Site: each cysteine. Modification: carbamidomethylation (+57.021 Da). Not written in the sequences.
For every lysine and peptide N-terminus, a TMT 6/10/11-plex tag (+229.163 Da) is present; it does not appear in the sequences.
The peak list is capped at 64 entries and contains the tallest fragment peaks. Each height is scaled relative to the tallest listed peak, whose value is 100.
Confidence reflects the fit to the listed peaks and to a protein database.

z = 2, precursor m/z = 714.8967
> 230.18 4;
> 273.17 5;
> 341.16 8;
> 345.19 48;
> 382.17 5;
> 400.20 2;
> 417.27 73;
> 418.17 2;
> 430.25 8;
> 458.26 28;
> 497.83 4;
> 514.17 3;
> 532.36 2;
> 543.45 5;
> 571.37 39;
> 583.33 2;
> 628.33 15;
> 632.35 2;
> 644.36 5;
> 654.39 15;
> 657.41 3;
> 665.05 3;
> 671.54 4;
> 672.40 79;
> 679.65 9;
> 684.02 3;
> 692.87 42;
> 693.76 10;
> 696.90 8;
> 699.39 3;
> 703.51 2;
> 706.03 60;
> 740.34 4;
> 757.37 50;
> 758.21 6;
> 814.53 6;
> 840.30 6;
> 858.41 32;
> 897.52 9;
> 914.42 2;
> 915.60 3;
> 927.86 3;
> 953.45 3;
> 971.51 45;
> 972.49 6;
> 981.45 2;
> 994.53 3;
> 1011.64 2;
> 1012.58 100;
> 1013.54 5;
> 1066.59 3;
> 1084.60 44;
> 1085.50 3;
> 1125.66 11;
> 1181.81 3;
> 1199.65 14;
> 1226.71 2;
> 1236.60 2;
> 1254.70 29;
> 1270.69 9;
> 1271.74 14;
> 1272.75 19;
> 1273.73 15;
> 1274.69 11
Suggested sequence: DILTPQDLER
Estimated confidence: near certain
Calculated mass: 1427.7823 Da; Intensity explained: 75%; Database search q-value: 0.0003; Neutral mass: 1427.779 Da; Stretches of unproven order: P5-Q6
Matched peaks: 345.19 -> b1, 400.20 -> y3-NH3, 417.27 -> y3, 418.17 -> y3 13C, 430.25 -> a2, 458.26 -> b2, 514.17 -> y4-H2O, 532.36 -> y4, 543.45 -> a3, 571.37 -> b3, 644.36 -> a4, 654.39 -> b4-H2O, 672.40 -> b4, 706.03 -> precursor-H2O++, 740.34 -> y6-NH3, 757.37 -> y6, 758.21 -> y6 13C, 858.41 -> y7, 897.52 -> b6, 953.45 -> y8-H2O, 971.51 -> y8, 972.49 -> y8 13C, 994.53 -> b7-H2O, 1012.58 -> b7, 1013.54 -> b7 13C, 1066.59 -> y9-H2O, 1084.60 -> y9, 1085.50 -> y9 13C, 1125.66 -> b8, 1226.71 -> a9, 1236.60 -> b9-H2O, 1254.70 -> b9

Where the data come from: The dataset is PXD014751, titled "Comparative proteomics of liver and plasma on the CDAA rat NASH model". Species of origin: Rattus norvegicus. Sample details: strain: Han Wistar (RjHan:WI); time: 12 weeks on diet; diet: CDAA and CSAA animals mixed in one TMT plex. The peptides result from digestion with trypsin. The fragmentation method was CID, and the measurements were made on Orbitrap Fusion Lumos. The fragment scans are low resolution (about ±0.5 m/z).